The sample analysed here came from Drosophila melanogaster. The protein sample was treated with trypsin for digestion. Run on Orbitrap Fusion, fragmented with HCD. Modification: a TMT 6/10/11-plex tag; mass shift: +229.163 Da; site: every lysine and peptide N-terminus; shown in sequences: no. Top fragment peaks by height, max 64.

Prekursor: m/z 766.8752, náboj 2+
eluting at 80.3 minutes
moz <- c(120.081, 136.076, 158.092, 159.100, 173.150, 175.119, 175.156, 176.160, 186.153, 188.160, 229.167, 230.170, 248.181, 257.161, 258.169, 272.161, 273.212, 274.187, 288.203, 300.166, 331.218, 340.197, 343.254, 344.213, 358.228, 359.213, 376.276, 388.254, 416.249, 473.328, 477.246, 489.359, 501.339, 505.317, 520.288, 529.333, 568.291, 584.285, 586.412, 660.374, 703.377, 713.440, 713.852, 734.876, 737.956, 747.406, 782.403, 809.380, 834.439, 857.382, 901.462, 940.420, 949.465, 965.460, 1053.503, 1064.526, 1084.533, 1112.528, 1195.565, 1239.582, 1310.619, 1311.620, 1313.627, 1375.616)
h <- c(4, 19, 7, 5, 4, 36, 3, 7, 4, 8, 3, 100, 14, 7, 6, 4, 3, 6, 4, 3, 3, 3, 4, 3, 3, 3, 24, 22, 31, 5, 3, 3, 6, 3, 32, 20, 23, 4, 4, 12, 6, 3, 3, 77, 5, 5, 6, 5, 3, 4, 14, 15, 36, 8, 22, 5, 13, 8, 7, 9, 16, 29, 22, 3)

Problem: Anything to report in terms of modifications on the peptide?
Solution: Yes, the peptide has oxidation on M8.

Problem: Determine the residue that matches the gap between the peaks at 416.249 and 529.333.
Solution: Observed 113.084, residue mass 113.084, matched to leucine or isoleucine (L/I).

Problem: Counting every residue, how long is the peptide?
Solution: 10 residues.

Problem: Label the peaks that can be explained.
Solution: 136.076 (imm. Y); 158.092 (y1-17); 175.119 (y1); 230.170 (cleaved tag); 257.161 (y2-17); 274.187 (y2); 388.254 (a1); 416.249 (b1); 501.339 (a2); 520.288 (y4-64); 529.333 (b2); 584.285 (y4); 660.374 (b3); 734.876 (parent-64^2); 747.406 (b4); 809.380 (y7-64); 834.439 (b5); 940.420 (y8-64); 949.465 (b6); 1053.503 (y9-64); 1084.533 (a7); 1112.528 (b7); 1195.565 (b8-64)

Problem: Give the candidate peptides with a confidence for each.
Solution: WLMSSDYM(ox)VR
Assignment confidence: firm

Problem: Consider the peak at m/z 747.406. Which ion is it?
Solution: The signal at m/z 747.406 corresponds to b4, namely the first 4 residues (WLMS), charge 1+.

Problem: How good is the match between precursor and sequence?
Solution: Calculation gives m/z 766.8756, hence an error of -0.5 ppm.

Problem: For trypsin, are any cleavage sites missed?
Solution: No missed sites.

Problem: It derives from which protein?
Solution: Protein Obscurin (Obsc, A8DYP0), residues 4150 to 4159.